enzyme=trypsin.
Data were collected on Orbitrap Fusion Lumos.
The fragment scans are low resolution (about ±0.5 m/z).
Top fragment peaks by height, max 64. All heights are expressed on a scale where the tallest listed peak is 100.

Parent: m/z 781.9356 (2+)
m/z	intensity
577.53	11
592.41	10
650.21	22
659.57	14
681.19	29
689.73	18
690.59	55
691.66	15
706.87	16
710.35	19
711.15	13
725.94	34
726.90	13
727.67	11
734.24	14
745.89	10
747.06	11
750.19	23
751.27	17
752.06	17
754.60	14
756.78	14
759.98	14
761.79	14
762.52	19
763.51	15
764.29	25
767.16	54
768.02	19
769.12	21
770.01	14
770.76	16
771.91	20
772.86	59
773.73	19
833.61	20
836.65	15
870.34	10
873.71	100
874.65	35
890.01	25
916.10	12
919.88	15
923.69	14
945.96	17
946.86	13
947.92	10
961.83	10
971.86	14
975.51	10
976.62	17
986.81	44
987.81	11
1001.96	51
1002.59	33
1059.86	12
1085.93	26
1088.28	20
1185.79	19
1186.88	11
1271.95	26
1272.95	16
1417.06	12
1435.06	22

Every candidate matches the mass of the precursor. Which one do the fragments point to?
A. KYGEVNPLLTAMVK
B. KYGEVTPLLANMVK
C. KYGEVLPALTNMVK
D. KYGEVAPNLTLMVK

C (KYGEVLPALTNMVK). Compare the matched b and y ions: 9 for A, 9 for B, 12 for C and 9 for D.

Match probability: 99%
Assignments:
- 577.53: b5
- 592.41: y5
- 690.59: b6
- 691.66: b6 isotope
- 772.86: precursor-H2O++
- 873.71: y8
- 874.65: y8 isotope
- 971.86: b9
- 986.81: y9
- 987.81: y9 isotope
- 1085.93: y10
- 1271.95: y12
- 1272.95: y12 isotope
- 1417.06: b13
- 1435.06: y13